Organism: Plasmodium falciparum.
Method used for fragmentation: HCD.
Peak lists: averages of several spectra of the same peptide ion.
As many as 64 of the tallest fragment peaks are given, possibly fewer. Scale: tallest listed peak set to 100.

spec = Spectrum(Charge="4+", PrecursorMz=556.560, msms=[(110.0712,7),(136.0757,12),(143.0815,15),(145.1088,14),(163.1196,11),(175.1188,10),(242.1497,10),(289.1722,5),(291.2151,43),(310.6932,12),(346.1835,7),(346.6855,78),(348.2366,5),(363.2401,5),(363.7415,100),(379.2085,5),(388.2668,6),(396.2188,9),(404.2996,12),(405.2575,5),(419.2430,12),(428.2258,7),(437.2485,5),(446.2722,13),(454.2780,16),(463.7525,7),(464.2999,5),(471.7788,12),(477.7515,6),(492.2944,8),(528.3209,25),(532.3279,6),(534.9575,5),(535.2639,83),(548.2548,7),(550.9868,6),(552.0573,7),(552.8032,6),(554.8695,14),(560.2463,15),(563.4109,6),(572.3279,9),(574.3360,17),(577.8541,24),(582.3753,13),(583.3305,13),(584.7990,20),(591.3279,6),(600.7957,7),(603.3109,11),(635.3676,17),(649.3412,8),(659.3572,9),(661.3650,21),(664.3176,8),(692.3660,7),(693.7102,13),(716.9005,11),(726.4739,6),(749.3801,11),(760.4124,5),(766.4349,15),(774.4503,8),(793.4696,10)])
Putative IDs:
#1 [+144.1021]-C[+57.0215]K[+144.1021]DVYDVLTDYK[+144.1021]K[+144.1021] - 99%
Calculated monoisotopic mass: 2222.2104 Da; Cleavages seen: 10 of 12; Order not fixed by the main ion series: C1-K2, T9-D10
Assigned peaks:
mz,ion
136.08,imm(Y)
145.11,whole tag
289.17,b2^2
291.22,y1
346.69,b3^2
363.74,y3^2
396.22,b4^2
471.78,y5^2
477.75,b5^2
528.32,y6^2
535.26,b6^2
552.06,precursor-H2O^4
563.41,y2
577.85,y7^2
584.80,b7^2
635.37,y8^2
692.37,b3
716.90,y9^2
726.47,y3
749.38,b10^2
766.43,y10^2